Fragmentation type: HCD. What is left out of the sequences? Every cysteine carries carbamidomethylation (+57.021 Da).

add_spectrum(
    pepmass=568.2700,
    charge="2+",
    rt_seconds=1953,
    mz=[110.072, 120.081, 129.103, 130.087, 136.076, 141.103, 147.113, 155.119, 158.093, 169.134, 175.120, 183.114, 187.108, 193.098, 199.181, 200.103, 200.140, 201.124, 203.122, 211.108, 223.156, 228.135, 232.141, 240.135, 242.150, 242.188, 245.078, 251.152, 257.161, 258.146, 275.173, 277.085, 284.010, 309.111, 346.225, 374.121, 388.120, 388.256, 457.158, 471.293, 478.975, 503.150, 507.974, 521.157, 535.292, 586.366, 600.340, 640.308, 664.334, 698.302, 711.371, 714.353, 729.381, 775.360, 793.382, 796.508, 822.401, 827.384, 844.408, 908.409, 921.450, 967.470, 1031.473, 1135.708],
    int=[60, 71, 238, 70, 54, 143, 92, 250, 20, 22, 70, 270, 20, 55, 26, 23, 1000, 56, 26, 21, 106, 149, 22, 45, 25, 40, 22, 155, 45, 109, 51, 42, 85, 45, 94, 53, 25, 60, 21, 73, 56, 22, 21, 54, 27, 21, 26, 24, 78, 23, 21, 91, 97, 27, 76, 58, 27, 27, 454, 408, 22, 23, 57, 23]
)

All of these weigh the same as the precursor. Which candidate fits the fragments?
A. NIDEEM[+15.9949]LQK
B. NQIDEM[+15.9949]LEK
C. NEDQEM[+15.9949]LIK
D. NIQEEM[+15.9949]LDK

Candidate A. Matched b and y ions: 8 for A, 1 for B, 1 for C and 3 for D.

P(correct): 99%
Annotated peaks: 147.113 is y1 | 275.173 is y2 | 388.256 is y3 | 535.292 is y4 | 664.334 is y5 | 793.382 is y6 | 908.409 is y7 | 228.135 is b2 | 129.103 is y1-18 | 130.087 is y1-17 | 257.161 is y2-18 | 258.146 is y2-17 | 471.293 is y4-64 | 600.340 is y5-64 | 729.381 is y6-64 | 775.360 is y6-18 | 844.408 is y7-64 | 211.108 is b2-17 | 200.140 is a2 | 374.121 is internal-DEE | 521.157 is internal-DEEM[+15.9949]